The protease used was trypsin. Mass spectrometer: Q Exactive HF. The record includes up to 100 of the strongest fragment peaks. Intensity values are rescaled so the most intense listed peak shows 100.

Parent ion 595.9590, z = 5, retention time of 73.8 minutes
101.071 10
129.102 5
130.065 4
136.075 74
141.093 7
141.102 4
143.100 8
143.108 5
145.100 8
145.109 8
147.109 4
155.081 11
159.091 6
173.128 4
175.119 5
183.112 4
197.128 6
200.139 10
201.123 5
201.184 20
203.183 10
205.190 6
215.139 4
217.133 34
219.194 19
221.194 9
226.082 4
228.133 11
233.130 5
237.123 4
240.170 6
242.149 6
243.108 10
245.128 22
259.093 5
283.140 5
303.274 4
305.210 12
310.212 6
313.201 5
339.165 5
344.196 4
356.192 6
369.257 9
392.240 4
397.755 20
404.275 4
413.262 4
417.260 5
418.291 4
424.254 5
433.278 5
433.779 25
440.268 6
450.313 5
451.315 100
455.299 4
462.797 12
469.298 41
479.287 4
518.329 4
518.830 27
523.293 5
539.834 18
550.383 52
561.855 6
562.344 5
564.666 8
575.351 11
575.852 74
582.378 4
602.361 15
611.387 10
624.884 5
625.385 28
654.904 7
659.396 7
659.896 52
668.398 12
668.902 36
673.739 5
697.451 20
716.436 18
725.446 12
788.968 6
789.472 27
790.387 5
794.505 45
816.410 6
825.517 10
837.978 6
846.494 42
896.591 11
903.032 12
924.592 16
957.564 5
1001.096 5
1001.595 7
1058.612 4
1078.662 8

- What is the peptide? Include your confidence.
  * (+304.21)-K(+304.21)EAVNVSLQNLLTYPFVK(+304.21) (confidence 0.99)

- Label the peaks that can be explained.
  101.071 is Q immonium; 136.075 is Y immonium; 173.128 is int SL-CO; 183.112 is int SL-H2O; 197.128 is int LT-H2O; 200.139 is int NL-CO; 201.123 is int SL; 215.139 is int LT; 217.133 is int PF-CO; 228.133 is int NL; 242.149 is int LQ; 243.108 is int QN; 245.128 is int PF; 305.210 is intact tag; 344.196 is int PFV; 356.192 is int LQN; 369.257 is b_1 2+; 397.755 is y_4 2+; 433.779 is b_2 2+; 451.315 is y_1; 469.298 is b_3 2+; 479.287 is y_5 2+; 518.830 is b_4 2+; 550.383 is y_2; 575.852 is b_5 2+; 625.385 is b_6 2+; 659.896 is b_7-H2O 2+; 668.902 is b_7 2+; 697.451 is y_3; 716.436 is b_8-H2O 2+; 725.446 is b_8 2+; 789.472 is b_9 2+; 794.505 is y_4; 837.978 is b_10-NH3 2+; 846.494 is b_10 2+; 903.032 is b_11 2+; 957.564 is y_5; 1001.096 is b_13-H2O 2+; 1001.595 is b_13-NH3 2+; 1058.612 is y_6

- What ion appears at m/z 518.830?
  At m/z 518.830 the ion is b_4 2+, which denotes the first 4 residues (KEAV), charge 2+.

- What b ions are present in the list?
  b1, b2, b3, b4, b5, b6, b7, b8, b9, b10 and b11.

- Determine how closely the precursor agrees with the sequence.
  By calculation the m/z is 595.9597, which means an error of -1.3 ppm.